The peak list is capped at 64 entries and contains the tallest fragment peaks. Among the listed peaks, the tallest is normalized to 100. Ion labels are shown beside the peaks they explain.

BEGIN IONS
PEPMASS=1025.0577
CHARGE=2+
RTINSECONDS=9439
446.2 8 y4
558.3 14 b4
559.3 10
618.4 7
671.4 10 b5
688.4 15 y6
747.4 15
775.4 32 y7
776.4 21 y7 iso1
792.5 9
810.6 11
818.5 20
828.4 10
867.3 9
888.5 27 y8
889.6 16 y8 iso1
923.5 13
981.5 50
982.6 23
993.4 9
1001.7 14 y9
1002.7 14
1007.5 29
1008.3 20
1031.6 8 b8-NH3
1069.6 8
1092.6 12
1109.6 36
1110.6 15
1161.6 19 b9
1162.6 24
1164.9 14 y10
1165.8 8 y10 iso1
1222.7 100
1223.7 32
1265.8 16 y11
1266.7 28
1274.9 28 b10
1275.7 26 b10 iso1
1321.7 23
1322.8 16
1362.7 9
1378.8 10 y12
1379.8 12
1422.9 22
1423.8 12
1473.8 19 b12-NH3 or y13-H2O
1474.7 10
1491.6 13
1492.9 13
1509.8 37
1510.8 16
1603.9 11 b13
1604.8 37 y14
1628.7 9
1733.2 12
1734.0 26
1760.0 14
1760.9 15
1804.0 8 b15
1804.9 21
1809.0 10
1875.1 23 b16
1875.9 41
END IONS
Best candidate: (+57.02)-NC(+57.02)LLLLTYLISELEAAR [more likely than not, 75%]; or other [less likely, 25%]
Observed mass: 2048.101 Da

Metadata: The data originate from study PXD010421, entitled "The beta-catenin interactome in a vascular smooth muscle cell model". The sample was prepared from Rattus norvegicus. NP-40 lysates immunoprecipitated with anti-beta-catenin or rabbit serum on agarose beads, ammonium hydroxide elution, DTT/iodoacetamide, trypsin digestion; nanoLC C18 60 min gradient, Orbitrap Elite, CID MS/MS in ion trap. The sample: strain: A10 (ATCC CRL-1476); material: aortic vascular smooth muscle cells; medium: high glucose DMEM with 10% fetal bovine serum; treatment: anti-beta-catenin antibody pull-down; extract: immunoprecipitate eluate. The digesting enzyme was trypsin. Acquisition: CID on LTQ Orbitrap Elite. MS2 resolution: low (0.5 m/z tolerance).